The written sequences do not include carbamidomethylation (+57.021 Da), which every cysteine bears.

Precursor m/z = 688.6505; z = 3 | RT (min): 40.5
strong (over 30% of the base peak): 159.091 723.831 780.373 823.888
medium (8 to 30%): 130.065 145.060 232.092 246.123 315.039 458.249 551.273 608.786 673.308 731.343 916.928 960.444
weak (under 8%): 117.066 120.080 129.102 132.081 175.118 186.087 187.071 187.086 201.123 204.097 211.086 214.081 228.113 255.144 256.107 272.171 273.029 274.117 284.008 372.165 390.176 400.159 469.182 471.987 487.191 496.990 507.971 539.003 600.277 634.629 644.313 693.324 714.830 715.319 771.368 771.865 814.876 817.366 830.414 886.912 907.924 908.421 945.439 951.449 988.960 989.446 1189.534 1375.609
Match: SGSWSLTEDRDVSGEWPR
Chance of being right: 99%
Modifications: none
Precursor error: -2.3 ppm
Residues whose order the peaks leave open: G14-E15
Fragment assignments:
- a2, 117.066
- b2, 145.060
- immonium W, 159.091
- y1, 175.118
- internal GE, 187.071
- internal SL, 201.123
- a3, 204.097
- b3-H2O, 214.081
- b3, 232.092
- internal SW-CO, 246.123
- y2-NH3, 255.144
- internal SW-H2O, 256.107
- y2, 272.171
- internal SW, 274.117
- b4-H2O, 400.159
- y3, 458.249
- b5-H2O, 487.191
- y9++, 551.273
- b6-H2O, 600.277
- y10++, 608.786
- y5, 644.313
- y11++, 673.308
- y12-H2O++, 714.830
- y12-NH3++, 715.319
- y12++, 723.831
- y6, 731.343
- y13-H2O++, 771.368
- y13-NH3++, 771.865
- y13++, 780.373
- y14++, 823.888
- y7, 830.414
- y15-H2O++, 907.924
- y15-NH3++, 908.421
- y15++, 916.928
- y8, 945.439
- y16++, 960.444
- y17++, 988.960

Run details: Sampled organism(s): Homo sapiens. Tandem mass spectra were obtained by HCD.